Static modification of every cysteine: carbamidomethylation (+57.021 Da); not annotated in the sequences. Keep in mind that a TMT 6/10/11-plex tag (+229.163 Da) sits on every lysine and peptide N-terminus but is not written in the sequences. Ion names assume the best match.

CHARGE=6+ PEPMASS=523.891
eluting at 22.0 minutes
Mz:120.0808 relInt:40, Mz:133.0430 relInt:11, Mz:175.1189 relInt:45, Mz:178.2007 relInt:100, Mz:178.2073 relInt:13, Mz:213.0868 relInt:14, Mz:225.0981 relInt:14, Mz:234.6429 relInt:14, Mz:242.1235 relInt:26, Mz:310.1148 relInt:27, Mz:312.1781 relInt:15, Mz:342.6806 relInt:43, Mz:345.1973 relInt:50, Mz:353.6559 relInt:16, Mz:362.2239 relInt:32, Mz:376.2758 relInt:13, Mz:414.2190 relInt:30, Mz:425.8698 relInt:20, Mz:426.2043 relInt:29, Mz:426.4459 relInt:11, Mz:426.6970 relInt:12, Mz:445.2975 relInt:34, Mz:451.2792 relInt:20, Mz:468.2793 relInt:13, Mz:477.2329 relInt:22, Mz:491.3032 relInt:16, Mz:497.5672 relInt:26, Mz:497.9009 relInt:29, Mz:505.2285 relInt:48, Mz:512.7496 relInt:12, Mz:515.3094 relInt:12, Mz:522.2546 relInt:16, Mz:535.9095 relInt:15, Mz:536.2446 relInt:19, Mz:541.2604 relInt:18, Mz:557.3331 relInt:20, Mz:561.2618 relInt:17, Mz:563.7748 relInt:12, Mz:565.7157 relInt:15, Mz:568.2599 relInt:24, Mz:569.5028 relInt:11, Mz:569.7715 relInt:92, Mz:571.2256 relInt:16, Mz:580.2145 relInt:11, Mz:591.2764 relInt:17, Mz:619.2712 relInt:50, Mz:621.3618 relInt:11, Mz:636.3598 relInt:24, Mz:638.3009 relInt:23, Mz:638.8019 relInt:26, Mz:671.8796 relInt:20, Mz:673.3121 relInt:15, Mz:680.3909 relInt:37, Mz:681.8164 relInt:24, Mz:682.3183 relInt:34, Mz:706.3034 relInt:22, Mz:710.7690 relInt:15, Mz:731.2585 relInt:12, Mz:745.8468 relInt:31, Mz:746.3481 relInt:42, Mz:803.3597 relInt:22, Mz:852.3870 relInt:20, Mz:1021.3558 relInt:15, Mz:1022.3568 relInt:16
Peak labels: imm(F) = 120.0808, imm(C(cam)) = 133.0430, y1+ = 175.1189, internal-PD = 213.0868, internal-SH = 225.0981, y3++ = 234.6429, internal-GDH = 310.1148, y2+ = 312.1781, y5++ = 342.6806, b1+ = 345.1973, y11+++ = 425.8698, y11+++ isotope = 426.2043, y3+ = 468.2793, a2+ = 477.2329, y14+++ = 497.5672, y14+++ isotope = 497.9009, b2+ = 505.2285, y8++ = 512.7496, y15+++ = 535.9095, y15+++ isotope = 536.2446, y9++ = 541.2604, y10-NH3++ = 561.2618, y16+++ = 568.2599, y10++ = 569.7715, a3+ = 591.2764, b3+ = 619.2712, y11++ = 638.3009, y11++ isotope = 638.8019, y12++ = 681.8164, y12++ isotope = 682.3183, b4+ = 706.3034, y14++ = 745.8468, y14++ isotope = 746.3481, y15++ = 803.3597, b7-NH3+ = 1021.3558, b7-NH3+ isotope = 1022.3568
Best hit: DCNSCGDHFNPDGASHGGPQDTDRHR (firm)
PTMs: only the fixed ones | Molecular formula: C121[13C]4H185N44[15N]O47S2 | Calculated monoisotopic mass: 3137.3015 Da | Share of listed intensity explained: 62% | Cleavages seen: 16 of 25 | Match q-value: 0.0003 | Source protein: Copper chaperone for superoxide dismutase (Ccs, Q9WU84) | Position in protein: 140-165 | Order not fixed by the main ion series: C5-N10, G13-A14, P19-D21, T22-D23

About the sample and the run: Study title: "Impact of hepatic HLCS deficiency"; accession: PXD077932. Organism(s): Mus musculus. Sample conditions: run type: fraction series; material: liver; genotype: Hlcs floxed; time: 24 h fasted; tmt mix: eGFP-injected control and iCre-injected Hlcs liver knockout; fraction: 16. Protease: trypsin. Note that the data were acquired on Orbitrap Fusion Lumos with HCD fragmentation.